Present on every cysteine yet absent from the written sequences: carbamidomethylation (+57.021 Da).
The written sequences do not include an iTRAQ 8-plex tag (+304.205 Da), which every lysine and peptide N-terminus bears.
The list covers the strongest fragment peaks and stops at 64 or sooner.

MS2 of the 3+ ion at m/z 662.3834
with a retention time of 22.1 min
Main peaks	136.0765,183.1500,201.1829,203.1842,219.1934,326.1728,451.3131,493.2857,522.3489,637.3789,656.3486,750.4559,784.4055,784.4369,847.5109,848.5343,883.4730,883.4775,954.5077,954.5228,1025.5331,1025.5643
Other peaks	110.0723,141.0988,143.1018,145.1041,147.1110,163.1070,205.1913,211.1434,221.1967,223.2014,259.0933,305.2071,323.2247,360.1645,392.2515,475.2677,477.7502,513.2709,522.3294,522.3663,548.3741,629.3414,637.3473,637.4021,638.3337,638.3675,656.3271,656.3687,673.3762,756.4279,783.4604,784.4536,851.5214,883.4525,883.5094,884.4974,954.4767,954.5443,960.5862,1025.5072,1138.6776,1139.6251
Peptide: STYQVAALPLDAK
Est. probability: 0.99
Lower-ranked matches: nothing close
Mods: only the fixed ones | Elemental formula: C76[13C]14H149N21[15N]2O26 | Bonds covered: 11 of 12 | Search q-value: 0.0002 | Precursor neutral mass: 1984.128 Da | Residues whose order the peaks leave open: S1-T2
Ion assignments: y1 +K 451.3131, y2 +A 522.3489, y3 +D 637.3789, y4 +L 750.4559, y5 +P 847.5109, y6 +L 960.5862, b2 +ST 493.2857, b3 +Y 656.3486, b4 +Q 784.4055, b5 +V 883.4775, b6 +A 954.5228, b7 +A 1025.5643, b2-H2O 475.2677, b3-H2O 638.3337, precursor-H2O+++ 656.3687, internal LP 211.1434, Imm-Y 136.0765, tag ion 305.2071

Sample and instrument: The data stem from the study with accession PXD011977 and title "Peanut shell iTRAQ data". The sample was prepared from Arachis hypogaea. Recorded for this sample: run type: fraction series; material: shell; extract: high-pH reversed-phase peptide fraction; itraq channels: mixed treatment conditions. Peptides were generated by digestion with trypsin. Tandem mass spectra were obtained on TripleTOF 5600.